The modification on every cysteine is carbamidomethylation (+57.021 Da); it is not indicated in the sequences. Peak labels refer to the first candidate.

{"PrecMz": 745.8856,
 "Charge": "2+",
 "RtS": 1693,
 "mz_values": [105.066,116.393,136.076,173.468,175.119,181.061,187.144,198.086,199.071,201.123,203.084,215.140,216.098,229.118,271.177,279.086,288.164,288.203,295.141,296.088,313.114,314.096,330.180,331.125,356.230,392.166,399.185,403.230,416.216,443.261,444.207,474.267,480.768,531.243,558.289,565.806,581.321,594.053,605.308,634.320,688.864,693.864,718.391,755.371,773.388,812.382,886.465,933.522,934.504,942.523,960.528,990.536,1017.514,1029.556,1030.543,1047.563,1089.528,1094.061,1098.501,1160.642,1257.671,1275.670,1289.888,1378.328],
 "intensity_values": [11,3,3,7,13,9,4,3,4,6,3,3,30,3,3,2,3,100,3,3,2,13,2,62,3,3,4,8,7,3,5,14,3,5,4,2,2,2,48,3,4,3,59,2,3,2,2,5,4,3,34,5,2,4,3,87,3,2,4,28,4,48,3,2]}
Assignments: 175.119 is y1; 288.203 is y2; 403.230 is y3; 474.267 is y4; 605.308 is y5; 718.391 is y6; 960.528 is y7; 480.768 is y7²⁺; 1047.563 is y8; 1160.642 is y9; 1275.670 is y10; 216.098 is b2; 331.125 is b3; 444.207 is b4; 531.243 is b5; 886.465 is b7; 1017.514 is b8; 271.177 is y2-NH3; 942.523 is y7-H2O; 1029.556 is y8-H2O; 1030.543 is y8-NH3; 1257.671 is y10-H2O; 198.086 is b2-H2O; 199.071 is b2-NH3; 313.114 is b3-H2O; 314.096 is b3-NH3; 755.371 is b6-H2O; 416.216 is a4; 201.123 is LS internal; 203.084 is MA internal; 229.118 is DL internal; 330.180 is SK(gg) internal; 356.230 is K(gg)I internal; 443.261 is LSK(gg) internal; 558.289 is DLSK(gg) internal
Top candidate: SQDLSK(gg)IMADIR
Estimated confidence: 99%
Competing matches: -
Modifications: a diglycine remnant of ubiquitin on K6 | Monoisotopic mass: 1489.7559 Da | Mass error: +0.5 ppm | Bonds covered: 10 of 11 | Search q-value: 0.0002 | Source protein: Keratin, type I cytoskeletal 18 (Krt18, P05784) | Location: 235-246 | Taxon: Mus musculus | Measured neutral mass: 1489.757 Da | Order taken from the database: S1-Q2

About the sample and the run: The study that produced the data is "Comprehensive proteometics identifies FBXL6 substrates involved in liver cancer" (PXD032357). Species of origin: Mus musculus. Sample conditions: material: liver tissue; health: hepatocellular carcinoma. For digestion, trypsin was used. Fragmentation was carried out by HCD, with Orbitrap Fusion as the instrument.